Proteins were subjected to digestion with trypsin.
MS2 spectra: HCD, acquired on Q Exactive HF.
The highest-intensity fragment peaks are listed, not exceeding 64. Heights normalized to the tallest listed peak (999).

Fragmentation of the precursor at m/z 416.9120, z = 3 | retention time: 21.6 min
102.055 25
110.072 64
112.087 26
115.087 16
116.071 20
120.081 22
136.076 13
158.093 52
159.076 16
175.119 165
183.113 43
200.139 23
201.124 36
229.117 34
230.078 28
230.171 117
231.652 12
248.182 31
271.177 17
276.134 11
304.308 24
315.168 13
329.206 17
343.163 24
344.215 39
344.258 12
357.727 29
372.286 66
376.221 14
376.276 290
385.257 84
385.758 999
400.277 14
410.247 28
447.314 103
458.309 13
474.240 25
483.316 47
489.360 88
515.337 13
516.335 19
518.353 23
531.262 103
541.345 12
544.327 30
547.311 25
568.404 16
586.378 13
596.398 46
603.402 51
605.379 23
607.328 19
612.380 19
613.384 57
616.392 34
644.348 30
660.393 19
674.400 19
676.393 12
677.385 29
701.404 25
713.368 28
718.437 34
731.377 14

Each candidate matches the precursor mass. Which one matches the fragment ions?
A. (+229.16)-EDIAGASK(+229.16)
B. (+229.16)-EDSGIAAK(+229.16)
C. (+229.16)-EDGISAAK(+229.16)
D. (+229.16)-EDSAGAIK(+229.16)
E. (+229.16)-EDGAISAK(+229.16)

C, (+229.16)-EDGISAAK(+229.16). Count the b and y ions that match: 2 for A, 5 for B, 8 for C, 3 for D and 4 for E.

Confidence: almost certain
Ions assigned: 102.06 is imm E; 230.17 is tag ion; 376.28 is y1; 447.31 is y2; 474.24 is b2; 518.35 is y3; 531.26 is b3; 605.38 is y4; 644.35 is b4; 713.37 is b5-H2O; 731.38 is b5